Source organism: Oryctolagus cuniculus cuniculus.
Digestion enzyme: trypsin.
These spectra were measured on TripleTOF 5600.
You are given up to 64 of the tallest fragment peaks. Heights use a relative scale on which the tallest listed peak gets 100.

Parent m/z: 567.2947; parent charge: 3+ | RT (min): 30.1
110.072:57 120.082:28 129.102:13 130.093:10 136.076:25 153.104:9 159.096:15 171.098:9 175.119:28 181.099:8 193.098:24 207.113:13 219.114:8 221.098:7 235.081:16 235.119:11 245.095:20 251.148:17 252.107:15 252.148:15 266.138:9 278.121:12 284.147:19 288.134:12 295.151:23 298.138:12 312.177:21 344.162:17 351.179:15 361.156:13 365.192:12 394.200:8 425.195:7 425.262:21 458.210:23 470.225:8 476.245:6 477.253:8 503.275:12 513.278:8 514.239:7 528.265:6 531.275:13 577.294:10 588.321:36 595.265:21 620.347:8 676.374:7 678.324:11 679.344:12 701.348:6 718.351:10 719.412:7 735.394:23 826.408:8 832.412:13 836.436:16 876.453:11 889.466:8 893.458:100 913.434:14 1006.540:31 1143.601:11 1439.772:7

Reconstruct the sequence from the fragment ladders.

The neutral mass of the precursor (m/z 567.2947, 3+) is 1698.862 Da.

In the y series, reading runs from the C-terminus and begins at water plus a proton (19.018):
y1 175.119: +156.101 = R
y2 312.177: +137.058 = H
y3 425.262: +113.085 = L/I
y4 588.321: +163.059 = Y
y5 735.394: +147.073 = F
y6 836.436: +101.042 = T
y7 893.458: +57.022 = G
y8 1006.540: +113.082 = L/I
y9 1143.601: +137.061 = H
MH+ - last y ion: 556.27 = a gap, not read here

Sequence with mass gaps: [556.27]HLGTFYLHR. L is written for L/I.

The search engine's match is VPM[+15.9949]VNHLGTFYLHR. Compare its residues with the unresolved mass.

556.27 Da is VPM[+15.9949]VN, whose residues add up to 556.268.
The peptide's calculated mass is 1698.866 Da.

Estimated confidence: 99%
Marked peaks:
imm. H	110.072
imm. F	120.082
imm. Y	136.076
y1	175.119
internal PM[+15.9949]	245.095
internal HL	251.148
internal NH	252.107
y2-NH3	295.151
y2	312.177
b3	344.162
internal VNH	351.179
internal NHL	365.192
y3	425.262
y4	588.321
internal PM[+15.9949]VNH	595.265
y5	735.394
y6	836.436
y7	893.458
y8	1006.540
y9	1143.601